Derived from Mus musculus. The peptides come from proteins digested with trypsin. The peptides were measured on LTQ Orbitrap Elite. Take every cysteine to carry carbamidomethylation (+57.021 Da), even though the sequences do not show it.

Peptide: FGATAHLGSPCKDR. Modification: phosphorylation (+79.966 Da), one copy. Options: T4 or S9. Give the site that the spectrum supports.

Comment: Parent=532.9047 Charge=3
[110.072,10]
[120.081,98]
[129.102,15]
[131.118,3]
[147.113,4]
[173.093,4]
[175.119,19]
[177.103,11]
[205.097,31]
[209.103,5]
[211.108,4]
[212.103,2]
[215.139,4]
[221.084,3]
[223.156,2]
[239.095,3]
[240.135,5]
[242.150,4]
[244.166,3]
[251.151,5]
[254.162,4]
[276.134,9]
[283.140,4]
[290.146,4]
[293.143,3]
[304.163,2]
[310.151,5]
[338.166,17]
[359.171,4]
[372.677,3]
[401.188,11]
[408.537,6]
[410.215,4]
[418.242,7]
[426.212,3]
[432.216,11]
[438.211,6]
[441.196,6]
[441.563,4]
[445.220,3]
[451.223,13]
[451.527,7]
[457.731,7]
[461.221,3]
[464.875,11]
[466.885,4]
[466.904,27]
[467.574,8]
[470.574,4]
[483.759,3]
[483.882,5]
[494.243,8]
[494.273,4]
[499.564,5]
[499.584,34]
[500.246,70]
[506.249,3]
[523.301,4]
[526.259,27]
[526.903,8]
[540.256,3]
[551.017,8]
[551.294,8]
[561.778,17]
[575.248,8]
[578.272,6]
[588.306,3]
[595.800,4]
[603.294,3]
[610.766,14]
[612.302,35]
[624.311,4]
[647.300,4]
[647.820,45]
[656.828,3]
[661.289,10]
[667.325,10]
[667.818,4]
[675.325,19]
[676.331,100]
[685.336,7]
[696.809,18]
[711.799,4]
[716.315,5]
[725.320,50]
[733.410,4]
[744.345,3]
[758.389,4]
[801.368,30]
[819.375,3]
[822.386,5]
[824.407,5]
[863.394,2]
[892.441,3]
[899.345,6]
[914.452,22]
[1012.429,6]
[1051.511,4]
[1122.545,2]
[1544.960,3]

A modification at S9 accounts for y9++ at 575.248, y10++ at 610.766 and y8+ at 1012.429, whereas one at T4 does not. The answer is S9, corresponding to FGATAHLGS[Phospho]PCKDR.

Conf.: secure, 99%
Peak labels: imm H (110.072); imm F (120.081); int(AT) (173.093); y1+ (175.119); a2+ (177.103); b2+ (205.097); int(AH) (209.103); int(HL-CO) (223.156); int(HL) (251.151); b3+ (276.134); y2+ (290.146); b6++ (293.143); int(TAH) (310.151); y5++ (338.166); b4-H2O+ (359.171); y6-H3PO4++ (372.677); y7-H3PO4++ (401.188); y3+ (418.242); y11+++ (441.196); y8-H3PO4++ (457.731); y12+++ (464.875); y13+++ (483.882); parent-H3PO4+++ (500.246); y9-H3PO4++ (526.259); parent-H2O+++ (526.903); y10-H3PO4++ (561.778); y9++ (575.248); y4+ (578.272); y10++ (610.766); y11-H3PO4++ (612.302); y12-H3PO4++ (647.820); y11++ (661.289); y5+ (675.325); y13-H3PO4++ (676.331); y12++ (696.809); b13++ (711.799); y13-H2O++ (716.315); y13++ (725.320); y6-H3PO4+ (744.345); y7-H3PO4+ (801.368); b9-H3PO4+ (824.407); y7+ (899.345); y8-H3PO4+ (914.452); y8+ (1012.429); y9-H3PO4+ (1051.511); y10-H3PO4+ (1122.545)